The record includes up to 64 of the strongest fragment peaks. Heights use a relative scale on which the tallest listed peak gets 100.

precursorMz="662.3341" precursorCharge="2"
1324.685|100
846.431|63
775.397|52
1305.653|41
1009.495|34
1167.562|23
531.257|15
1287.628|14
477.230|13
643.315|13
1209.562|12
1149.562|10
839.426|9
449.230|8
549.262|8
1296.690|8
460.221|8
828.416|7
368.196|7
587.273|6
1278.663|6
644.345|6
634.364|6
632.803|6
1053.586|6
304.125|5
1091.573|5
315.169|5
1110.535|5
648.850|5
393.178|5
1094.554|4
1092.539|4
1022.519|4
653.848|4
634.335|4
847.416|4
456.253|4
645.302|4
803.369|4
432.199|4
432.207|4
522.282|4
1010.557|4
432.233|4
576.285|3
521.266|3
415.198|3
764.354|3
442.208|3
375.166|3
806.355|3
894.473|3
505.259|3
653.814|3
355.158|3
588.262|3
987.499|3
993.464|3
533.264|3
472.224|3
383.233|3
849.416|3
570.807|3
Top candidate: GVGTYAIGQGTN[+0.9840]GK
Confidence: 0.85
Close rivals: none of these (0.15)
Modifications: deamidation on N12
Matched intensity: 45%
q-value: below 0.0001
Precursor neutral mass: 1322.654 Da
Peak labels:
m/z 846.43: y9
m/z 775.40: y8
m/z 1009.50: y10
m/z 1167.56: y12
m/z 531.26: b6-H2O
m/z 477.23: y5
m/z 1149.56: y12-H2O
m/z 549.26: b6
m/z 460.22: b5-H2O
m/z 828.42: y9-H2O
m/z 587.27: y6-H2O
m/z 644.35: b7-H2O
m/z 315.17: b4
m/z 1110.54: y11
m/z 393.18: GTYA internal
m/z 1092.54: y11-H2O
m/z 847.42: b9
m/z 505.26: y10 2+
m/z 653.81: prec-NH3 2+
m/z 588.26: y6-NH3
m/z 987.50: b11-H2O

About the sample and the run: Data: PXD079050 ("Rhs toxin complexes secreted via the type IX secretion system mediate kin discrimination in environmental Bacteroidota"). Species: Chryseobacterium nematophagum. Conditions of this sample: material: culture supernatant (secreted proteins); genotype: wild type; time: overnight culture; extract: TCA precipitation. The protease here was trypsin. The measurements were made on timsTOF HT.